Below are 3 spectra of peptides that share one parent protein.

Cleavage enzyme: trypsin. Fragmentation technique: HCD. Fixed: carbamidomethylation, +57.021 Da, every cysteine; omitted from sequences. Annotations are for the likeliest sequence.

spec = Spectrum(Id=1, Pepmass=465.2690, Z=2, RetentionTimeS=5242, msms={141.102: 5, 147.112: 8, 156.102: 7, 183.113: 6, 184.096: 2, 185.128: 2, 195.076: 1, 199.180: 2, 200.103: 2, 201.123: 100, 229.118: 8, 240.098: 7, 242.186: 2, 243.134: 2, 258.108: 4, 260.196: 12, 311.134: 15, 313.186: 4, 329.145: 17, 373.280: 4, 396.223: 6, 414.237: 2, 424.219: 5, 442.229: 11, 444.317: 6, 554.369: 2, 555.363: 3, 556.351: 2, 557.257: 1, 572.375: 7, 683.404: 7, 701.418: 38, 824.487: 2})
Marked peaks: y1 = 147.112, y2 = 260.196, y3 = 373.280, y4 = 444.317, y5 = 572.375, y6 = 701.418, b2 = 229.118, b5 = 557.257, y2-H2O = 242.186, y6-H2O = 683.404, a2 = 201.123, int(AI) = 185.128, int(QA) = 200.103, int(EQ-H2O) = 240.098, int(IE) = 243.134, int(EQ) = 258.108, int(EQA-H2O) = 311.134, int(QAI) = 313.186, int(EQA) = 329.145, int(IEQA) = 442.229
First choice: DIEQAIIK - 99%

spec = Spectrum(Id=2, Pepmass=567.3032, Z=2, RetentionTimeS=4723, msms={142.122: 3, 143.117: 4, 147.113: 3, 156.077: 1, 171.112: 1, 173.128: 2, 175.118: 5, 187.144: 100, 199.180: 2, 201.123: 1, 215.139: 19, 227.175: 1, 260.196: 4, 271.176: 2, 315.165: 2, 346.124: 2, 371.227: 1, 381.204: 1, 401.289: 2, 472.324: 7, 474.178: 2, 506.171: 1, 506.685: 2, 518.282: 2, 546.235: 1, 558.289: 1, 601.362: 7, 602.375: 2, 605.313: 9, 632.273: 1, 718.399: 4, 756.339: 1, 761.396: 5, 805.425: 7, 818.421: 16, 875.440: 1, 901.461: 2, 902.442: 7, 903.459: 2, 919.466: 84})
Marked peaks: y1 = 147.113, y2 = 260.196, y4 = 518.282, y5 = 605.313, y6 = 718.399, y7 = 805.425, y8 = 919.466, b2 = 215.139, y3-H2O = 371.227, y8-H2O = 901.461, y8-NH3 = 902.442, a2 = 187.144, int(SL-CO) = 173.128, int(SL) = 201.123, int(LNS) = 315.165, int(SEE) = 346.124
First choice: TLNSLSEELK - 90%
Further peaks fit a co-eluting peptide: TITGCEALLR/2 at m/z 567.30, with y1 = 175.118, y3 = 401.289, y4 = 472.324, y5 = 601.362, y6 = 761.396, y7 = 818.421

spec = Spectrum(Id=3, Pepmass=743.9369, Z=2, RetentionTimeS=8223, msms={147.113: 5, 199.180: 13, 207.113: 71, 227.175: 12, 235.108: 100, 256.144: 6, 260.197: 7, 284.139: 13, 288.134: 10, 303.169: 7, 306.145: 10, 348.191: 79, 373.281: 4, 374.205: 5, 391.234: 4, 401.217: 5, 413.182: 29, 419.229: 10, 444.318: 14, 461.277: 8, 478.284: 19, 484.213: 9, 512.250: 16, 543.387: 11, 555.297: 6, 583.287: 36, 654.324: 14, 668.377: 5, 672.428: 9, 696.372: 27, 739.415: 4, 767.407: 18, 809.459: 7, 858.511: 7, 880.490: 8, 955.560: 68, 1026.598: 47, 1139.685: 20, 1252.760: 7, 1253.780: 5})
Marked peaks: y1 = 147.113, y2 = 260.197, y3 = 373.281, y4 = 444.318, y5 = 543.387, y6 = 672.428, y7 = 858.511, y8 = 955.560, y8 2+ = 478.284, y9 = 1026.598, y10 = 1139.685, y11 = 1252.760, b2 = 235.108, b3 = 348.191, b4 = 461.277, a2 = 207.113, int(LI-CO) = 199.180, int(LI) = 227.175, int(PW-CO) = 256.144, int(PW) = 284.139, int(PWE) = 413.182, int(PWEV) = 512.250, int(PWEVA) = 583.287, int(PWEVAI) = 696.372
First choice: SFLIAPWEVAILK - 99%

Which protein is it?
Ribosome-recycling factor (frr, P61302, Bdellovibrio bacteriovorus).

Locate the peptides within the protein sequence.
TLNSLSEELK (17-26), SFLIAPWEVAILK (65-77), DIEQAIIK (78-85).

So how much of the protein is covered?
They account for 31 of the protein's 186 residues (17%).